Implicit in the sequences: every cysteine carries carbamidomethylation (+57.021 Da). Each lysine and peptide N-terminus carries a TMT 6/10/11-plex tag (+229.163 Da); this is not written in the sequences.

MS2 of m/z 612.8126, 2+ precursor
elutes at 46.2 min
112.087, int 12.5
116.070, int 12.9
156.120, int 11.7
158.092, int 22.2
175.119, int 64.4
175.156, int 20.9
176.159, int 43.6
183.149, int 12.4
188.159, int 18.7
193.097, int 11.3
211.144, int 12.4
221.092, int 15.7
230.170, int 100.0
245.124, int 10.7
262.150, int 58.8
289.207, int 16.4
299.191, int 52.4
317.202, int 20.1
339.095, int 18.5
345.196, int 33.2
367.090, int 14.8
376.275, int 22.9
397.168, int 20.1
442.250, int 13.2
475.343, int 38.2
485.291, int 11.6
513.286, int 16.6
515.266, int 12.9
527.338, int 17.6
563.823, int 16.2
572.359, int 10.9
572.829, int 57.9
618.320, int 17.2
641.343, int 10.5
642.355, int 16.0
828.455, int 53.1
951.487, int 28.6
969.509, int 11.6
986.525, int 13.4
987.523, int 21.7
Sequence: S(+79.97)PIINESR 0.99
PTMs: phosphorylation on S1
Monoisotopic mass: 1223.6114 Da
Explained intensity: 38%
Backbone bonds with an ion: 4 of 7
Source protein: Serine/threonine-protein kinase PRP4 homolog (PRP4K, Q13523)
Location: 277-284
Residues the ladder does not order: P2-I3, I4-E6
Fragment annotation: cleaved tag at 230.170 | y1 at 175.119 | y2 at 262.150 | y7 at 828.455 | y1-NH3 at 158.092 | b1 at 397.168 | y5 at 618.320 | precursor-H3PO4++ at 563.823 | immonium R-NH3 at 112.087 | y2-NH3 at 245.124

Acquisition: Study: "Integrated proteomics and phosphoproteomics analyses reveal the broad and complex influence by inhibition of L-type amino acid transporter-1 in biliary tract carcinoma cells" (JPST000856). The sample was obtained from Homo sapiens. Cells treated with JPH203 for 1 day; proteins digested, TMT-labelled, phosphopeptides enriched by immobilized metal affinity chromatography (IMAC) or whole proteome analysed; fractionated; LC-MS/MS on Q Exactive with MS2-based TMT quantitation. Conditions of this sample: strain: KKU-213; material: biliary tract cancer cells; extract: IMAC phosphopeptide enrichment. The proteins were cleaved with trypsin. The measurements were made on Q Exactive.